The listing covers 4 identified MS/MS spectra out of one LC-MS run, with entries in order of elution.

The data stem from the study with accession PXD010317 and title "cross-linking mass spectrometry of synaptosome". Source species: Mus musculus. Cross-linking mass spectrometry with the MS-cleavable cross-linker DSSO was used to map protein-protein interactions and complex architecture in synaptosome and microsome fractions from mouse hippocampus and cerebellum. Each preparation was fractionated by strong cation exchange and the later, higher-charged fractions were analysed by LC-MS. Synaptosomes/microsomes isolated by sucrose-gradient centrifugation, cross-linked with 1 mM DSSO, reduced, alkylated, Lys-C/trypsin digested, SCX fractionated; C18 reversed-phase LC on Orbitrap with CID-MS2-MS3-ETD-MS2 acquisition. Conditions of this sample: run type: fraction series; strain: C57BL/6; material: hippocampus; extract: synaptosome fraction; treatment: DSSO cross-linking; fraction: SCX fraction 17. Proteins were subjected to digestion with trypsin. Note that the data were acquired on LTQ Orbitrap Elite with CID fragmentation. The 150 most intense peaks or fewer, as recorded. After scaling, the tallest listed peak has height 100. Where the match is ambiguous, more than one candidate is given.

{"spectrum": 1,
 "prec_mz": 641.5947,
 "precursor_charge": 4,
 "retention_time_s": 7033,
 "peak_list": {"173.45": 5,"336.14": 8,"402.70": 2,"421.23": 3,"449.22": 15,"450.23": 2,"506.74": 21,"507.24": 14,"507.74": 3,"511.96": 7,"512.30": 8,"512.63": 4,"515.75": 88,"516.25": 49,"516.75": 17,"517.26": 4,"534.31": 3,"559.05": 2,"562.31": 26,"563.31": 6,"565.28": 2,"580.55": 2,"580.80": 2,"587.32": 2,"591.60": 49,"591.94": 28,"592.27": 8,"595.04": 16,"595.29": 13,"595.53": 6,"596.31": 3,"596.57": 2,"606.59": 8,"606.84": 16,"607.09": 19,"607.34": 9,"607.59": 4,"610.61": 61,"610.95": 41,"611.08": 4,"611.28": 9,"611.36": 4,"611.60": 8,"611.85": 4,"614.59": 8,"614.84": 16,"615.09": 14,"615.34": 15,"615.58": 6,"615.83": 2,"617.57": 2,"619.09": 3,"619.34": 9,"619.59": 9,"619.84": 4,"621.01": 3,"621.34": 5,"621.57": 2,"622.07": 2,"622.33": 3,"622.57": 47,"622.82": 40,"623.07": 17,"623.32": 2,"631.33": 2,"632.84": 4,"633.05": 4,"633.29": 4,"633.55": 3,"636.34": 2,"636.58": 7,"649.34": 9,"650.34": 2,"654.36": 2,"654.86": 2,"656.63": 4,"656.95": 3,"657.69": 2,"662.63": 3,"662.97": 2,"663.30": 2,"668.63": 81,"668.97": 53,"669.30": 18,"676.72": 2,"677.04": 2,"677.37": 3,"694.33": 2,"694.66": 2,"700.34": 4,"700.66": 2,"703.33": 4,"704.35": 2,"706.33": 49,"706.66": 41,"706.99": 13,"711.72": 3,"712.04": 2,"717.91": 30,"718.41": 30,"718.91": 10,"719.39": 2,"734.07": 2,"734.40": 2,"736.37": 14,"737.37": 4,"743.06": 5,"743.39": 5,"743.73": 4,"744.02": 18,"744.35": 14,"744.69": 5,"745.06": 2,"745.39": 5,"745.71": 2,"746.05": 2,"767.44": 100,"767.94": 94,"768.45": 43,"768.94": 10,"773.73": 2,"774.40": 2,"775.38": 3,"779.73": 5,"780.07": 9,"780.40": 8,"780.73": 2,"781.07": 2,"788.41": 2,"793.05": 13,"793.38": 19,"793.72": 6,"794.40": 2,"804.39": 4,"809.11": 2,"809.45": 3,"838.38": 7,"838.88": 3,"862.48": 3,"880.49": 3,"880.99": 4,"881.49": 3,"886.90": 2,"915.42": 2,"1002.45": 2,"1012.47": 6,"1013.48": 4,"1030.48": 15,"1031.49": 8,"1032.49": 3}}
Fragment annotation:
* 767.44 = b14^2+
* 767.94 = b14^2+ isotope
* 515.75 = y9^2+
* 516.25 = y9^2+ isotope
* 768.45 = b14^2+ 2nd isotope
* 718.41 = b13^2+ isotope
* 717.91 = b13^2+
* 506.74 = y9-H2O^2+
* 516.75 = y9^2+ 2nd isotope
* 1030.48 = y9
* 507.24 = y9-H2O^2+ isotope
* 718.91 = b13^2+ 2nd isotope
* 768.94 = b14^2+ 3rd isotope
* 780.07 = y21^3+ isotope
* 512.30 = b14^3+ isotope
* 1031.49 = y9 isotope
* 780.40 = y21^3+ 2nd isotope
* 511.96 = b14^3+
* 1012.47 = y9-H2O
* 779.73 = y21^3+
* 621.34 = b17^3+ isotope
* 517.26 = y5
* 512.63 = b14^3+ 2nd isotope
* 1013.48 = y9-H2O isotope
* 804.39 = y7
* 880.99 = b16^2+ isotope
* 703.33 = y6
* 621.01 = b17^3+
* 1032.49 = y9 2nd isotope
* 880.49 = b16^2+
* 507.74 = y9-H2O^2+ 2nd isotope
* 881.49 = b16^2+ 2nd isotope
* 402.70 = y7^2+
* 565.28 = y10^2+
* 915.42 = y8-H2O
* 780.73 = y21^3+ 3rd isotope
* 587.32 = b16^3+
Match: IIPKPEFPRADGIVPETWTDGPK - strong
Modifications: none
Precursor mass error: +0.6 ppm
Organism: Mus musculus
Likely co-fragmented peptide: GMFLISSGPPEMYEVHAASRDDR (4+, m/z 642.05): b3 336.14, b4 449.22, b5 562.31, b6 649.34, b7 736.37

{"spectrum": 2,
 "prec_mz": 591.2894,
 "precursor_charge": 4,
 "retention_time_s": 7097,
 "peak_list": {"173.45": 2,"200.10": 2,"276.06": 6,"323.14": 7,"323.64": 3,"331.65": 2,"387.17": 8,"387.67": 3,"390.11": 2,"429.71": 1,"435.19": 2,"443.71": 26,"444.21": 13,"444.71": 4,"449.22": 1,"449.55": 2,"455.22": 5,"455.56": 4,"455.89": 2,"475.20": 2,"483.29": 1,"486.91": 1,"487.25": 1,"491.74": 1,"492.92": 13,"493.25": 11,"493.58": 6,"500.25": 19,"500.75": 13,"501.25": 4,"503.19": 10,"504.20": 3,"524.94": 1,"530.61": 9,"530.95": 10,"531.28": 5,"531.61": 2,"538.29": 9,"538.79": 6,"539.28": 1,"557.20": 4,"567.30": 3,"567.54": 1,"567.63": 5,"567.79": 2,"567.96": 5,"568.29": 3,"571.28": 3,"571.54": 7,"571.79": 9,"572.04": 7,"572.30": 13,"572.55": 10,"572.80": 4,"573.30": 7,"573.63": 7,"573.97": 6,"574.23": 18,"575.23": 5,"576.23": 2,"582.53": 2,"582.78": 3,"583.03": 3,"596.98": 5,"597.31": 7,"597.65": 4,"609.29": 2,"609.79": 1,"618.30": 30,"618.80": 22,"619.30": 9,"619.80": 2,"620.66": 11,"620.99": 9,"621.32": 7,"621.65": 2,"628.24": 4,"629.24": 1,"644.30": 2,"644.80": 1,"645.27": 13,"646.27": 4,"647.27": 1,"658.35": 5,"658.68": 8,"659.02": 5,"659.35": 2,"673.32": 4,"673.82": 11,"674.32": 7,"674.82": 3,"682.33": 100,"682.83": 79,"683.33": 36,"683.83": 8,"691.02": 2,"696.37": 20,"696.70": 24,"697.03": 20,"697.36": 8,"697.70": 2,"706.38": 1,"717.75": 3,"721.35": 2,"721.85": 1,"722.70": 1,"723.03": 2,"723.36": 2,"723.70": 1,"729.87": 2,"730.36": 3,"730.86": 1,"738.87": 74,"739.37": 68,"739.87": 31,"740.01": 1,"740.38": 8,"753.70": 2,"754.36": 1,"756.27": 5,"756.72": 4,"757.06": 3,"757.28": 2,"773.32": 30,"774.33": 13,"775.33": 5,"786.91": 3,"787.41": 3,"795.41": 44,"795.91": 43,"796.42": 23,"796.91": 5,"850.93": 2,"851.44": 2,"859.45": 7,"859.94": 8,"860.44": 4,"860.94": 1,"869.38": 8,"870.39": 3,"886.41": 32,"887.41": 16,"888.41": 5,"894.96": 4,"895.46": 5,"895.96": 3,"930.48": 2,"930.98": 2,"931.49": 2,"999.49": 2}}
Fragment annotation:
* 682.33 = y11^2+
* 682.83 = y11^2+ isotope
* 738.87 = y12^2+
* 739.37 = y12^2+ isotope
* 795.41 = y13^2+
* 795.91 = y13^2+ isotope
* 683.33 = y11^2+ 2nd isotope
* 886.41 = b8
* 739.87 = y12^2+ 2nd isotope
* 773.32 = b7
* 618.30 = y10^2+
* 696.70 = y18^3+ isotope
* 796.42 = y13^2+ 2nd isotope
* 618.80 = y10^2+ isotope
* 697.03 = y18^3+ 2nd isotope
* 696.37 = y18^3+
* 574.23 = b5
* 887.41 = b8 isotope
* 645.27 = b6
* 492.92 = y12^3+
* 774.33 = b7 isotope
* 620.66 = y16^3+
* 673.82 = y11-NH3^2+
* 493.25 = y12^3+ isotope
* 530.95 = y13^3+ isotope
* 503.19 = b4
* 619.30 = y10^2+ 2nd isotope
* 620.99 = y16^3+ isotope
* 530.61 = y13^3+
* 538.29 = y9^2+
* 658.68 = y17^3+ isotope
* 683.83 = y11^2+ 3rd isotope
* 859.94 = y14^2+ isotope
* 697.36 = y18^3+ 3rd isotope
* 740.38 = y12^2+ 3rd isotope
* 869.38 = b8-NH3
* 621.32 = y16^3+ 2nd isotope
* 597.31 = y15^3+ isotope
* 674.32 = y11-NH3^2+ isotope
* 859.45 = y14^2+
* 276.06 = b2
* 493.58 = y12^3+ 2nd isotope
* 538.79 = y9^2+ isotope
* 575.23 = b5 isotope
* 888.41 = b8 2nd isotope
* 596.98 = y15^3+
* 796.91 = y13^2+ 3rd isotope
* 658.35 = y17^3+
* 531.28 = y13^3+ 2nd isotope
* 775.33 = b7 2nd isotope
* 455.22 = y11^3+
* 895.46 = y15^2+ isotope
* 659.02 = y17^3+ 2nd isotope
* 860.44 = y14^2+ 2nd isotope
* 597.65 = y15^3+ 2nd isotope
* 673.32 = y11-H2O^2+
* 646.27 = b6 isotope
* 894.96 = y15^2+
* 628.24 = b6-NH3
* 455.56 = y11^3+ isotope
* 557.20 = b5-NH3
* 870.39 = b8-NH3 isotope
* 674.82 = y11-NH3^2+ 2nd isotope
* 730.36 = y12-NH3^2+
* 504.20 = b4 isotope
* 895.96 = y15^2+ 2nd isotope
* 621.65 = y16^3+ 3rd isotope
* 930.48 = y16^2+
* 850.93 = y14-NH3^2+
* 851.44 = y14-NH3^2+ isotope
* 729.87 = y12-H2O^2+
* 931.49 = y16^2+ 2nd isotope
* 390.11 = b3
* 930.98 = y16^2+ isotope
* 455.89 = y11^3+ 2nd isotope
* 531.61 = y13^3+ 3rd isotope
* 619.80 = y10^2+ 3rd isotope
* 999.49 = b9
* 200.10 = internal AQ
* 609.29 = y10-H2O^2+
* 659.35 = y17^3+ 3rd isotope
* 475.20 = a4
* 539.28 = y9^2+ 2nd isotope
* 860.94 = y14^2+ 3rd isotope
* 730.86 = y12-NH3^2+ isotope
* 629.24 = b6-NH3 isotope
* 647.27 = b6 2nd isotope
* 609.79 = y10-H2O^2+ isotope
* 483.29 = internal QLLQ
Match: DC[+57.0215]NLAAQLLQC[+57.0215]SQTYGRVHK - very strong
Modifications: carbamidomethylation on C2 and carbamidomethylation on C11
Precursor mass error: -1.4 ppm
Organism: Mus musculus

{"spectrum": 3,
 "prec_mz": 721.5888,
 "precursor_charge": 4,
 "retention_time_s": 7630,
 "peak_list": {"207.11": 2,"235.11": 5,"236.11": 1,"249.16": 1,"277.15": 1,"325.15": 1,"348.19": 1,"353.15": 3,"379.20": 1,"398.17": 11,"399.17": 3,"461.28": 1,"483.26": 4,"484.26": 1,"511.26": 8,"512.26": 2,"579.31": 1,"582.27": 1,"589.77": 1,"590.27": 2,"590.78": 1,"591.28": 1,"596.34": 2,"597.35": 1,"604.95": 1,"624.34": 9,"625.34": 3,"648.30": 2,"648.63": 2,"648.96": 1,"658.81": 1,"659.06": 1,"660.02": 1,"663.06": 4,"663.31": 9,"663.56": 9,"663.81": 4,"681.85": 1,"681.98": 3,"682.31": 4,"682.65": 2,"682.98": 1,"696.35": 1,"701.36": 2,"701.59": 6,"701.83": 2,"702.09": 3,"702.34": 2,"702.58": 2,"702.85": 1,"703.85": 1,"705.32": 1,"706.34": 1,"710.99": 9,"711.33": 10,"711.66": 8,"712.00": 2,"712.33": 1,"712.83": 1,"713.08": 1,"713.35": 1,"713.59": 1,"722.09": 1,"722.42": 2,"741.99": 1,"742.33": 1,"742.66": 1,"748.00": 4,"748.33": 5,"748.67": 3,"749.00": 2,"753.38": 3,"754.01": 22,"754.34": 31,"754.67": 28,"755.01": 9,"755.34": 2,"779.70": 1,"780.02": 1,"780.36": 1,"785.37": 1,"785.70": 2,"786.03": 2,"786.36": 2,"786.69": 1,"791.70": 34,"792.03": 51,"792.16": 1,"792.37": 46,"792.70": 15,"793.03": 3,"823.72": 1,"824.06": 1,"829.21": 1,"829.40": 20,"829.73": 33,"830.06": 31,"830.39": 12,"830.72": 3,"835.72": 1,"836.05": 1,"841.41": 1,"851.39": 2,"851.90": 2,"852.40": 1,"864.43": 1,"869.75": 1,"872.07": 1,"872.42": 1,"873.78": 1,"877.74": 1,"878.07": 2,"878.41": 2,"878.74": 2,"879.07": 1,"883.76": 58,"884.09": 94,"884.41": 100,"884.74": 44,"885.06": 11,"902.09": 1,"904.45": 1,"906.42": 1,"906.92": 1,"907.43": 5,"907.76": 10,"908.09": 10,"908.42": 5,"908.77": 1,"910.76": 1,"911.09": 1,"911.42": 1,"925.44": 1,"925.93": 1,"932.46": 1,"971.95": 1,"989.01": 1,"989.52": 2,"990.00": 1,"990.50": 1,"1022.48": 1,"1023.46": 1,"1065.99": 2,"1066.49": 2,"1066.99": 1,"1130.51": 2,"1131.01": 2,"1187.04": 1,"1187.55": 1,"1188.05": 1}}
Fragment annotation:
* 884.41 = y21^3+ 2nd isotope
* 884.09 = y21^3+ isotope
* 883.76 = y21^3+
* 792.03 = y19^3+ isotope
* 792.37 = y19^3+ 2nd isotope
* 884.74 = y21^3+ 3rd isotope
* 791.70 = y19^3+
* 829.73 = y20^3+ isotope
* 754.34 = y18^3+ isotope
* 830.06 = y20^3+ 2nd isotope
* 754.67 = y18^3+ 2nd isotope
* 754.01 = y18^3+
* 829.40 = y20^3+
* 792.70 = y19^3+ 3rd isotope
* 830.39 = y20^3+ 3rd isotope
* 398.17 = b3
* 907.76 = y22^3+ isotope
* 711.33 = y17^3+ isotope
* 908.09 = y22^3+ 2nd isotope
* 663.56 = y21^4+ 2nd isotope
* 663.31 = y21^4+ isotope
* 710.99 = y17^3+
* 624.34 = b5
* 755.01 = y18^3+ 3rd isotope
* 511.26 = b4
* 711.66 = y17^3+ 2nd isotope
* 235.11 = b2
* 907.43 = y22^3+
* 908.42 = y22^3+ 3rd isotope
* 483.26 = a4
* 663.81 = y21^4+ 3rd isotope
* 663.06 = y21^4+
* 682.31 = y16^3+ isotope
* 681.98 = y16^3+
* 753.38 = b6
* 625.34 = b5 isotope
* 399.17 = b3 isotope
* 512.26 = b4 isotope
* 1065.99 = y17^2+
* 682.65 = y16^3+ 2nd isotope
* 648.63 = y15^3+ isotope
* 1066.49 = y17^2+ isotope
* 207.11 = a2
* 596.34 = a5
* 1130.51 = y18^2+
* 648.30 = y15^3+
* 1131.01 = y18^2+ isotope
* 906.42 = y14^2+
* 1066.99 = y17^2+ 2nd isotope
* 379.20 = y3
* 249.16 = internal YL-CO
* 1187.55 = y19^2+ isotope
* 906.92 = y14^2+ isotope
* 648.96 = y15^3+ 2nd isotope
* 484.26 = a4 isotope
* 461.28 = internal AYLL
* 277.15 = internal YL
* 348.19 = internal AYL
* 1187.04 = y19^2+
* 835.72 = b20^3+
* 971.95 = y15^2+
* 1022.48 = y16^2+
* 1188.05 = y19^2+ 2nd isotope
* 836.05 = b20^3+ isotope
* 682.98 = y16^3+ 3rd isotope
* 597.35 = a5 isotope
* 236.11 = b2 isotope
Match: YAYLLESTMNEYIEQRKPC[+57.0215]DTMK - strong
Modifications: carbamidomethylation on C19
Precursor mass error: -1.0 ppm

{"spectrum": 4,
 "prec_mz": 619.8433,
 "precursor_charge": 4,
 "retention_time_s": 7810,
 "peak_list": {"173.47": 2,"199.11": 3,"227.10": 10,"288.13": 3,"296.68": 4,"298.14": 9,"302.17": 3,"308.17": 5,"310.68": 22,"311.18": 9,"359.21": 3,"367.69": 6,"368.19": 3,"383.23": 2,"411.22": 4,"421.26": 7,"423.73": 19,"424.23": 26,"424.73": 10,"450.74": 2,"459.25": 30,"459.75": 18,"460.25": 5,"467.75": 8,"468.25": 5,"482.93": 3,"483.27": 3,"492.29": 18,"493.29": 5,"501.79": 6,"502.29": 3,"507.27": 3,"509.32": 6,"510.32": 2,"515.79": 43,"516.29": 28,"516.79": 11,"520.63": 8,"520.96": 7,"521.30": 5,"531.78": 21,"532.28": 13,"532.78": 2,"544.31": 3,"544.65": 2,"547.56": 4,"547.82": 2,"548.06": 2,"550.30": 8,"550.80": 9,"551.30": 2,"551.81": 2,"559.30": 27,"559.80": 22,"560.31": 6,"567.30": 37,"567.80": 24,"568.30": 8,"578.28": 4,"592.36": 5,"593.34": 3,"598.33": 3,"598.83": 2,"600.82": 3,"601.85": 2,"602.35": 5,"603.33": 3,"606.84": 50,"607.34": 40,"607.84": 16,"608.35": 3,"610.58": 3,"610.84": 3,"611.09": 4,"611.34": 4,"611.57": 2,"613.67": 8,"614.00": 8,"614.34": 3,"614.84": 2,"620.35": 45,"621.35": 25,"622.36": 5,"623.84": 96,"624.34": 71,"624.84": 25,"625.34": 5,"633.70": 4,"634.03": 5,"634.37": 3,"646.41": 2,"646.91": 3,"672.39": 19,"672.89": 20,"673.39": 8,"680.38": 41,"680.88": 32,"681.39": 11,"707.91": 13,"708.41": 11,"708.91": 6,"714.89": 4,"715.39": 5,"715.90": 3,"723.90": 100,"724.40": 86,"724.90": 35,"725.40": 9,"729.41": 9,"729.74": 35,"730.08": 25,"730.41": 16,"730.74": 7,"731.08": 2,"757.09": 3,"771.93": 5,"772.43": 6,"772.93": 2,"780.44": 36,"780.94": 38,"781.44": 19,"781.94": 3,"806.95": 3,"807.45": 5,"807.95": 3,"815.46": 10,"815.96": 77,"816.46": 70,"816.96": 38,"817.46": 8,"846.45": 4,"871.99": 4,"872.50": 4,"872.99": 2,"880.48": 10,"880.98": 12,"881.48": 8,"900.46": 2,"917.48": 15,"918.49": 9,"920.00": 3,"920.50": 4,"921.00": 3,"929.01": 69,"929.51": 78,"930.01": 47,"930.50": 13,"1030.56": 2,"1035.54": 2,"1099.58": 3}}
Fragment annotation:
* 723.90 = y13^2+
* 623.84 = y11^2+
* 724.40 = y13^2+ isotope
* 929.51 = y17^2+ isotope
* 815.96 = y15^2+
* 624.34 = y11^2+ isotope
* 816.46 = y15^2+ isotope
* 929.01 = y17^2+
* 606.84 = b12-H2O^2+
* 930.01 = y17^2+ 2nd isotope
* 515.79 = b10^2+
* 680.38 = y12^2+
* 607.34 = b12-H2O^2+ isotope
* 816.96 = y15^2+ 2nd isotope
* 780.94 = y14^2+ isotope
* 567.30 = y10^2+
* 780.44 = y14^2+
* 724.90 = y13^2+ 2nd isotope
* 680.88 = y12^2+ isotope
* 459.25 = b9^2+
* 516.29 = b10^2+ isotope
* 559.30 = b11^2+
* 424.23 = y7^2+
* 624.84 = y11^2+ 2nd isotope
* 567.80 = y10^2+ isotope
* 559.80 = b11^2+ isotope
* 310.68 = b6^2+
* 531.78 = y9^2+
* 672.89 = b13^2+ isotope
* 423.73 = b8^2+
* 672.39 = b13^2+
* 781.44 = y14^2+ 2nd isotope
* 459.75 = b9^2+ isotope
* 492.29 = b5
* 607.84 = b12-H2O^2+ 2nd isotope
* 917.48 = b9
* 532.28 = y9^2+ isotope
* 930.50 = y17^2+ 3rd isotope
* 707.91 = b14^2+
* 880.98 = y16^2+ isotope
* 681.39 = y12^2+ 2nd isotope
* 708.41 = b14^2+ isotope
* 516.79 = b10^2+ 2nd isotope
* 815.46 = b16^2+
* 227.10 = internal PE
* 880.48 = y16^2+
* 424.73 = y7^2+ isotope
* 725.40 = y13^2+ 3rd isotope
* 550.80 = b11-H2O^2+ isotope
* 311.18 = b6^2+ isotope
* 298.14 = internal PEA
* 918.49 = b9 isotope
* 568.30 = y10^2+ 2nd isotope
* 673.39 = b13^2+ 2nd isotope
* 467.75 = y8^2+
* 817.46 = y15^2+ 3rd isotope
* 550.30 = b11-H2O^2+
* 520.63 = y14^3+
* 881.48 = y16^2+ 2nd isotope
* 520.96 = y14^3+ isotope
* 421.26 = b4
* 772.43 = b15^2+ isotope
* 560.31 = b11^2+ 2nd isotope
* 367.69 = y6^2+
* 708.91 = b14^2+ 2nd isotope
* 771.93 = b15^2+
* 807.45 = y15-NH3^2+
* 715.39 = y13-NH3^2+
* 634.03 = b18^3+ isotope
* 521.30 = y14^3+ 2nd isotope
* 493.29 = b5 isotope
* 460.25 = b9^2+ 2nd isotope
* 468.25 = y8^2+ isotope
* 625.34 = y11^2+ 3rd isotope
* 308.17 = b3
* 920.50 = y17-NH3^2+
* 846.45 = b8
* 611.34 = internal PEAISI
* 633.70 = b18^3+
* 714.89 = y13-H2O^2+
* 871.99 = b17^2+
* 578.28 = y5
* 411.22 = internal PEAI
* 872.50 = b17^2+ isotope
* 781.94 = y14^2+ 3rd isotope
* 507.27 = b10-NH3^2+
* 359.21 = b7^2+
* 608.35 = b12-H2O^2+ 3rd isotope
* 482.93 = y13^3+
* 715.90 = y13-NH3^2+ isotope
* 544.31 = y15^3+
* 920.00 = y17-H2O^2+
* 302.17 = b6-NH3^2+
* 1099.58 = b11-H2O
* 368.19 = y6^2+ isotope
* 603.33 = b6-NH3
* 807.95 = y15-NH3^2+ isotope
* 921.00 = y17-NH3^2+ isotope
* 199.11 = internal PE-CO
* 634.37 = b18^3+ 2nd isotope
* 483.27 = y13^3+ isotope
* 551.30 = b11-H2O^2+ 2nd isotope
* 1030.56 = b10
* 450.74 = b9-NH3^2+
* 532.78 = y9^2+ 2nd isotope
* 772.93 = b15^2+ 2nd isotope
* 900.46 = b9-NH3
* 872.99 = b17^2+ 2nd isotope
Match: AHVLAQPEAISIIAQSLRTENSK - very strong
Modifications: none
Precursor mass error: -0.2 ppm
Organism: Mus musculus